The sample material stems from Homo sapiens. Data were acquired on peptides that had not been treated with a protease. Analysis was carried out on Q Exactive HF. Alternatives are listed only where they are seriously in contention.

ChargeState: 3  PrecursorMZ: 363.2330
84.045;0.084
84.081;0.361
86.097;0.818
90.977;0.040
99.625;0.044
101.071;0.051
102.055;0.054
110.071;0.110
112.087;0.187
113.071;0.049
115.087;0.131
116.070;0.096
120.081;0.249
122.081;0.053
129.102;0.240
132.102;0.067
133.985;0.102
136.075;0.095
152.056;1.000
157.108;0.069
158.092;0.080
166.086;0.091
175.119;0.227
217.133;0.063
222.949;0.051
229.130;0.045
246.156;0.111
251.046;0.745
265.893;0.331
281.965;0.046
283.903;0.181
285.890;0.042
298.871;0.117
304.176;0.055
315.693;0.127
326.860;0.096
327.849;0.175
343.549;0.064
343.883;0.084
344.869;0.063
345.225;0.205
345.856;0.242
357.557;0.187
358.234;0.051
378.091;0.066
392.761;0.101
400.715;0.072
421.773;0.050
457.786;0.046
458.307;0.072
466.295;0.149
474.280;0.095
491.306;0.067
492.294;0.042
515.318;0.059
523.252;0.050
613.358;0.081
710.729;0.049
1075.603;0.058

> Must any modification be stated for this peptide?
No.

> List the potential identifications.
RFLGRIVAR
Probability: 99%
Also possible: none

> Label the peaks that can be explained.
86.097 [Imm-L/I], 112.087 [Imm-R-NH3], 120.081 [Imm-F], 157.108 [y1-H2O], 158.092 [y1-NH3], 175.119 [y1], 229.130 [y2-NH3], 246.156 [y2], 304.176 [b2], 315.693 [b5²⁺], 345.225 [y3], 357.557 [parent-NH3³⁺], 392.761 [y7²⁺], 421.773 [b7²⁺], 457.786 [y8-NH3²⁺], 458.307 [y4], 466.295 [y8²⁺], 474.280 [b4], 613.358 [b5-NH3]

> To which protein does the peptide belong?
GTP-binding protein RAD (RRAD, P55042), residues 280 to 288.